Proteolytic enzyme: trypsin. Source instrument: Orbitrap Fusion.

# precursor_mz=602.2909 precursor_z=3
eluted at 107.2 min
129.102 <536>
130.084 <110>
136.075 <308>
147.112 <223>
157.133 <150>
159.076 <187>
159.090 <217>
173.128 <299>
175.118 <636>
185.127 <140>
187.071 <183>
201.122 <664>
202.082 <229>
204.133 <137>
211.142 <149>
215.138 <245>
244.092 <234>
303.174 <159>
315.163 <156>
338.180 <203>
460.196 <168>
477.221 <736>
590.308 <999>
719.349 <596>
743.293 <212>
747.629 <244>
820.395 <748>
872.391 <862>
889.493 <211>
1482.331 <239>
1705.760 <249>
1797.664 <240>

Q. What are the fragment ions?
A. 175.118 -> y1, 303.174 -> y2, 477.221 -> y3, 590.308 -> y4, 719.349 -> y5, 820.395 -> y6, 201.122 -> b2, 338.180 -> b3, 872.391 -> b9, 460.196 -> y3-17, 173.128 -> a2, 159.076 -> AD-28 internal, 187.071 -> AD internal, 215.138 -> LT internal, 244.092 -> GAD internal

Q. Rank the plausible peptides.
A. TVHGFSGADLTEIC(pam)QR [highly likely, 90%]

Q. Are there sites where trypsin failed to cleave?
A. It has none.